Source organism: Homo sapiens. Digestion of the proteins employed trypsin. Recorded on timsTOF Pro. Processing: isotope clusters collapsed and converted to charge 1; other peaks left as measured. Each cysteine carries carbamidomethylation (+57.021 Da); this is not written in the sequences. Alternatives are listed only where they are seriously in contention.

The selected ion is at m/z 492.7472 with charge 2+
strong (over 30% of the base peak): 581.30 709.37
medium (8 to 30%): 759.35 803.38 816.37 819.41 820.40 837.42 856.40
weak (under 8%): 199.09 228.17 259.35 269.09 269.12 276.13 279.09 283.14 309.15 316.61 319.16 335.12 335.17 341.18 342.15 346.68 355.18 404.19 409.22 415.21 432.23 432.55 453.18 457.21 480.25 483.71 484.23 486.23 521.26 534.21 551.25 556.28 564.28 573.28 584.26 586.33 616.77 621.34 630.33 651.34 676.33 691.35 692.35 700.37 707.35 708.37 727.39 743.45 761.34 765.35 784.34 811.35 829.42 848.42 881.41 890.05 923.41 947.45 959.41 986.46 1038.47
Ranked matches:
  FQQTAAYR: confident, 99%
Modifications: none
Molecular formula: C44H65N13O13
Theoretical neutral mass: 983.4825 Da
Mass error: -2.7 ppm
Explained intensity: 53%
Protein: Leucine zipper transcription factor-like protein 1 (LZTFL1, Q9NQ48)
Organism: Homo sapiens
Precursor neutral mass: 983.480 Da
Residues the ladder does not order: A6-R8
Peak assignments: y(3) = 409.22 | y(4) = 480.25 | y(5) = 581.30 | y(6) = 709.37 | y(6)^2 = 355.18 | y(7) = 837.42 | b(2) = 276.13 | b(3) = 404.19 | y(5)-17 = 564.28 | y(6)-18 = 691.35 | y(6)-17^2 = 346.68 | y(7)-18 = 819.41 | y(7)-17 = 820.40 | p-17^2 = 484.23